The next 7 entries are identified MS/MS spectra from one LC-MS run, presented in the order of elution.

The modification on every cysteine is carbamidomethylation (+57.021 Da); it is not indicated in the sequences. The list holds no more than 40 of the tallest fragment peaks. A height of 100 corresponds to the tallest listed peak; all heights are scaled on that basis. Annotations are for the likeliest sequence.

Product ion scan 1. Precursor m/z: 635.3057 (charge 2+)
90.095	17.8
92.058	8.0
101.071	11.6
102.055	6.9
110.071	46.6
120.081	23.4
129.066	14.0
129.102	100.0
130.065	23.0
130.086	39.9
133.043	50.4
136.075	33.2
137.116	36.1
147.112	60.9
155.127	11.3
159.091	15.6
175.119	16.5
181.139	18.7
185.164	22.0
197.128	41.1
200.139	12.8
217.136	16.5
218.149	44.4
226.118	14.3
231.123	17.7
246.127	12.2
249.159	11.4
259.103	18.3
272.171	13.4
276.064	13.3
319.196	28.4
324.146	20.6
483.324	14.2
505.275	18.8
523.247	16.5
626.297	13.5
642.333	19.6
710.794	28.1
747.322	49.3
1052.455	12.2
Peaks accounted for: 129.102: y1-H2O, 147.112: y1, 133.043: imm C(cam), 747.322: b6-H2O, 110.071: imm H, 218.149: y2, 197.128: a2, 130.086: y1-NH3, 319.196: y3, 324.146: int HW, 642.333: y5, 505.275: y4, 523.247: y8 2+, 159.091: imm W, 626.297: p-H2O 2+, 276.064: int CD, 200.139: y2-H2O, 1052.455: b8, 101.071: imm Q
Suggested sequence: [-17.0265]-QICDKHWTAK
Match confidence: very high, 99%
Monoisotopic mass: 1268.5972 Da; Bond coverage: 6 of 9; Protein's organism: Homo sapiens

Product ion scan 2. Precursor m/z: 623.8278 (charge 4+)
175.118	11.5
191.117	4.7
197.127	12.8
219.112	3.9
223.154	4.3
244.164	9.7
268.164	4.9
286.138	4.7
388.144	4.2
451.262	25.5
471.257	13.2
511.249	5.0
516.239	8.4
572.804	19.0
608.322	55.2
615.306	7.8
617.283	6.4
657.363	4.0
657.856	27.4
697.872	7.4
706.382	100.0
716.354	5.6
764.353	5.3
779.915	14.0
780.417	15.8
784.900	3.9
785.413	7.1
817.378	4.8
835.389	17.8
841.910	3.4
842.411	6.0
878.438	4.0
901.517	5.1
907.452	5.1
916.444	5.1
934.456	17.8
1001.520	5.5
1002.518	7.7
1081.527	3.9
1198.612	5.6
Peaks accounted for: 706.382: y13 2+, 608.322: y11 2+, 657.856: y12 2+, 451.262: y7 2+, 572.804: y10 2+, 835.389: b9, 934.456: b10, 780.417: y14 2+ isotope, 779.915: y14 2+, 471.257: y13 3+, 197.127: int PV, 175.118: y1, 697.872: y13-NH3 2+, 1198.612: y11-NH3, 764.353: b8, 901.517: y7, 916.444: b10-H2O, 511.249: int PVAGAD, 268.164: int PVA, 817.378: b9-H2O, 286.138: int ADV, 191.117: a2, 657.363: y5-NH3, 1081.527: b11, 219.112: b2
Suggested sequence: AFTKN[+0.9840]GSGAVFPVAGADVQTLRER
Match confidence: high, 90%
Monoisotopic mass: 2491.2819 Da; Bond coverage: 10 of 23; Protein's organism: Homo sapiens

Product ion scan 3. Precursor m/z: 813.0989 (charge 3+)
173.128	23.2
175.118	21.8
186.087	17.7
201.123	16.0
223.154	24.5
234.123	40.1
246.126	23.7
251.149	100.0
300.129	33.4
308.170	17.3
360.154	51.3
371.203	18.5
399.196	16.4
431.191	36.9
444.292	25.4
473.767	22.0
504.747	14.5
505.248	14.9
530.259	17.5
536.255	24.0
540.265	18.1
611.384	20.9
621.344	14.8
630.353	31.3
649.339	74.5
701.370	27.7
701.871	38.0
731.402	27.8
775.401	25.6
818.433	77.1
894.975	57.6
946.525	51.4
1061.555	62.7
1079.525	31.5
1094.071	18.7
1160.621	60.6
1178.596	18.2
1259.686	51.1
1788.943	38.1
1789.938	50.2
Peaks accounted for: 251.149: b2, 818.433: y8, 649.339: b6, 1061.555: y10, 1160.621: y11, 894.975: y17 2+, 946.525: y9, 360.154: int PFD, 1259.686: y12, 1789.938: y17 isotope, 1788.943: y17, 431.191: int PFDA, 300.129: int GQN, 1079.525: b10, 630.353: y6, 731.402: y7, 775.401: y22 3+, 444.292: y4, 223.154: a2, 473.767: y9 2+, 175.118: y1, 1094.071: y21 2+, 1178.596: b11, 540.265: b10 2+, 186.087: int GQ, 530.259: int PFDAV, 308.170: b3, 399.196: int GQNV, 505.248: b9 2+ isotope, 621.344: y12-H2O 2+, 504.747: b9 2+
Suggested sequence: IHGQNVPFDAVVVDKSTGEGVIR
Match confidence: very high, 99%
Monoisotopic mass: 2436.2761 Da; Bond coverage: 15 of 22; Protein's organism: Homo sapiens

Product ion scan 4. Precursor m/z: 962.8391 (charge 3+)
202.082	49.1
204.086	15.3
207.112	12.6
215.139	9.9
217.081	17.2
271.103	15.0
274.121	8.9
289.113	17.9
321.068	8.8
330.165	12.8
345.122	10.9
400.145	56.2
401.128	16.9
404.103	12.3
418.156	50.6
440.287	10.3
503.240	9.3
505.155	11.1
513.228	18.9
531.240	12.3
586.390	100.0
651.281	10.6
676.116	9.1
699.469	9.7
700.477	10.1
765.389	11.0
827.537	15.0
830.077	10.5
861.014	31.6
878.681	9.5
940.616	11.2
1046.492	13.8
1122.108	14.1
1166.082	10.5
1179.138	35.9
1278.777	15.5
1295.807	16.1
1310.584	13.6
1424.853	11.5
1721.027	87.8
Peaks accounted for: 586.390: y5, 1721.027: y15, 400.145: b4-H2O, 418.156: b4, 202.082: b2, 861.014: y15 2+, 513.228: b5-H2O, 289.113: b3, 217.081: int SE, 401.128: b4-NH3, 1295.807: y11, 1278.777: y11-NH3, 271.103: b3-H2O, 827.537: y7, 1122.108: y19 2+, 330.165: int SEI, 531.240: b5, 940.616: y8, 440.287: int PLKT, 699.469: y6, 274.121: int IC, 321.068: int CC
Suggested sequence: SNSEIICCTTPSLQQLNLQLPLKTK
Match confidence: high, 90%
Monoisotopic mass: 2885.4991 Da; Bond coverage: 11 of 24; Protein's organism: Homo sapiens

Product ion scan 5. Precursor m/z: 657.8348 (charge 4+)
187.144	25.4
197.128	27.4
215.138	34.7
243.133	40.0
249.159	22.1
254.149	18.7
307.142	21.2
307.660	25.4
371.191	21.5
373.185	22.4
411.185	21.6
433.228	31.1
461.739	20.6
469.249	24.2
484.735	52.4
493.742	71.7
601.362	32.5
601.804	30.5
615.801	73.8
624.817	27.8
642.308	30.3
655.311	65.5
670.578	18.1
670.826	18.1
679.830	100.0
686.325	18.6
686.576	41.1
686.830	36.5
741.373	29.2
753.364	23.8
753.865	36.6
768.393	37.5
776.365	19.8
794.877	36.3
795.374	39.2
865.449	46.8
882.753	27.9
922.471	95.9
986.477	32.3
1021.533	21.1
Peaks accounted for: 679.830: b12 2+, 922.471: y10, 615.801: b11 2+, 493.742: b9 2+, 655.311: y7, 484.735: b9-H2O 2+, 865.449: y9, 795.374: b14-NH3 2+, 768.393: y8, 753.865: b13 2+ isotope, 794.877: b14-H2O 2+, 986.477: b9, 433.228: y9 2+, 642.308: b5, 741.373: b6, 469.249: y5, 753.364: b13 2+, 373.185: int PFQ, 371.191: b6 2+, 1021.533: y11, 461.739: y10 2+, 254.149: int VGP, 670.826: b12-H2O 2+
Suggested sequence: YRGQHVTGSPFQFTVGPLGEGGAHK at M+1
Match confidence: high, 90%
Monoisotopic mass: 2626.3041 Da; Bond coverage: 12 of 24; Protein's organism: Homo sapiens

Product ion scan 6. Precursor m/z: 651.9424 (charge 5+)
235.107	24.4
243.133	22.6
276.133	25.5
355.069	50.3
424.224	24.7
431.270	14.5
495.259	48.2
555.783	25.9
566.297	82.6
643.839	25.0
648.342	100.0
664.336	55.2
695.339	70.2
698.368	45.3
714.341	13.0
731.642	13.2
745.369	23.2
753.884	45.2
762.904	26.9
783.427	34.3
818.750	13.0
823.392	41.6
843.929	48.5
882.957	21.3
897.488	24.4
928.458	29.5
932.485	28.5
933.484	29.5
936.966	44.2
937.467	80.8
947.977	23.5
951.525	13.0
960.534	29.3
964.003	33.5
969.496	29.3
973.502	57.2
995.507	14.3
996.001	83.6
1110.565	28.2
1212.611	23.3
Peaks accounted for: 937.467: y15 2+ isotope, 973.502: y8, 843.929: y14 2+, 698.368: y12 2+, 753.884: y13-NH3 2+, 936.966: y15 2+, 928.458: y15-NH3 2+, 932.485: y23 3+, 1110.565: y9, 555.783: y9 2+, 745.369: int PVWYQA, 431.270: y3
Suggested sequence: AIFQTIQNRNPVWYQALTHGLNEEQRK at M+1
Match confidence: high, 90%
Monoisotopic mass: 3253.6745 Da; Bond coverage: 7 of 26; Protein's organism: Homo sapiens

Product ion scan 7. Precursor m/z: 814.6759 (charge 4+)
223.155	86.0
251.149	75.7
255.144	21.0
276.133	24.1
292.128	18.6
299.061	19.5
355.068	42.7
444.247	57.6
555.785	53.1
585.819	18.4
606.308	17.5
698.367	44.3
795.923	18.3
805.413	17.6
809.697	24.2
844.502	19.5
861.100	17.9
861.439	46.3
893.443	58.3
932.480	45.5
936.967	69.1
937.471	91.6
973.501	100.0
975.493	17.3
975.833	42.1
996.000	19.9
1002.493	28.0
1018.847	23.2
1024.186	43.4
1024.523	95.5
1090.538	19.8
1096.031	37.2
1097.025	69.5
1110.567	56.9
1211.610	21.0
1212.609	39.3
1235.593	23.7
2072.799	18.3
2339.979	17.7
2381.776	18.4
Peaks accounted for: 973.501: y8, 1024.523: y25 3+ isotope, 937.471: y15 2+ isotope, 936.967: y15 2+, 1110.567: y9, 555.785: y9 2+, 861.439: y21 3+ isotope, 932.480: y23 3+, 698.367: y12 2+, 1024.186: y25 3+, 1212.609: y10 isotope, 1211.610: y10, 861.100: y21 3+, 606.308: y10 2+
Suggested sequence: AIFQTIQNRNPVWYQALTHGLNEEQRK at M+1
Match confidence: high, 90%
Monoisotopic mass: 3253.6745 Da; Bond coverage: 8 of 26; Protein's organism: Homo sapiens

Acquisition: The sample derives from Homo sapiens. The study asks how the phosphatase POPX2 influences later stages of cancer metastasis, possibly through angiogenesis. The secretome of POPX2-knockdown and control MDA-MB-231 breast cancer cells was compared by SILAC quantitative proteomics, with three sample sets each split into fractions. Experimental condition: strain: MDA-MB-231; material: conditioned medium (secretome); method: SILAC, Q Exactive. Proteolysis: trypsin. Fragmentation mode: HCD.